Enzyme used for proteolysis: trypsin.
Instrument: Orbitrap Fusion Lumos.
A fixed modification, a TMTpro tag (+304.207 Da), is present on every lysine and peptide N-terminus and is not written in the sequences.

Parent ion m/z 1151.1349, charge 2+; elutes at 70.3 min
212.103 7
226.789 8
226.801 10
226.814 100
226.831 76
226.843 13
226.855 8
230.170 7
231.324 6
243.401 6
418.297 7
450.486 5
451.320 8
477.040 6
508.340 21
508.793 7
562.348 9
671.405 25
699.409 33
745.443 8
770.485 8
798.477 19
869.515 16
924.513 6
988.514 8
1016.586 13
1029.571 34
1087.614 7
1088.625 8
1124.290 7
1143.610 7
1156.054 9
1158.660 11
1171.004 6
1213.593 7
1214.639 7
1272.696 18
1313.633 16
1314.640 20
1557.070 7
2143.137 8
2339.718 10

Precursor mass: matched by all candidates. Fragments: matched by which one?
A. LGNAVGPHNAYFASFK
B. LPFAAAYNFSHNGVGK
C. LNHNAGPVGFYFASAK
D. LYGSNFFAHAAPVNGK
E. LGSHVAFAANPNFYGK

The answer is E. Ion types: b and y; matched: 2 for A, 3 for B, 2 for C, 3 for D and 15 for E.

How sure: very high, 99%
Explained peaks:
y6 1029.571
b4 699.409
y3 671.405
y2 508.340
b5 798.477
b10 1272.696
b6 869.515
b7 1016.586
b9 1158.660
b3 562.348
b8 13C 1088.625
y1 451.320
a5 770.485
b8 1087.614
y8 1214.639
y7 1143.610
b1 418.297